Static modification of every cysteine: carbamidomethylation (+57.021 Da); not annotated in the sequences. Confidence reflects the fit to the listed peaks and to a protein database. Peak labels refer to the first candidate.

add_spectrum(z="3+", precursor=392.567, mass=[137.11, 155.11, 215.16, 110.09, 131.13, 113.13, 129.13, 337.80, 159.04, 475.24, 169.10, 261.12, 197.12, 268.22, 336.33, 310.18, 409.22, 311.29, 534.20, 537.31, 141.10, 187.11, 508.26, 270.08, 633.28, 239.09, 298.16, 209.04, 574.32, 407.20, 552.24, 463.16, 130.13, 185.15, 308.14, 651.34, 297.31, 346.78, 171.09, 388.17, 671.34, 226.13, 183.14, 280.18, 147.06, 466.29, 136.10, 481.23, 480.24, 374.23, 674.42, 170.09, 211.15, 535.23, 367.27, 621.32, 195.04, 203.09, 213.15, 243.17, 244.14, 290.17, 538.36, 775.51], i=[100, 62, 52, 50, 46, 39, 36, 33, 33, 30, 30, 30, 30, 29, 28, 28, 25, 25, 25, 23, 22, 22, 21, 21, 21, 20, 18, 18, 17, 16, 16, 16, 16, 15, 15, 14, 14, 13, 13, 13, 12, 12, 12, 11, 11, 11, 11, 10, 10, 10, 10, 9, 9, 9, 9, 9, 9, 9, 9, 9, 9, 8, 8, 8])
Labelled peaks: 110.09 = immonium H, 131.13 = a2, 137.11 = y1-H2O, 141.10 = b2-H2O, 155.11 = y1, 159.04 = b2, 268.22 = y2, 270.08 = b3-H2O, 337.80 = y6²⁺, 367.27 = y3, 388.17 = y7²⁺, 466.29 = y4, 537.31 = y5, 538.36 = y5 M+1, 674.42 = y6, 775.51 = y7
Potential peptides:
* GTEITHAVVIK[Label:13C(6)15N(2)]: high, 99%
Elemental formula: C46[13C]6H90N12[15N]2O16
Share of listed intensity explained: 36%
Bond coverage: 8 of 10
Neutral mass: 1174.679 Da

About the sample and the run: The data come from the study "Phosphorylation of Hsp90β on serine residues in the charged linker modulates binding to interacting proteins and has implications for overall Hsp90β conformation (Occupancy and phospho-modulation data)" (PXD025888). Sample source (organism): Homo sapiens. The mass spectrometer used for acquisition was Orbitrap Fusion. Fragments were measured at unit resolution, so match them within 0.5 m/z.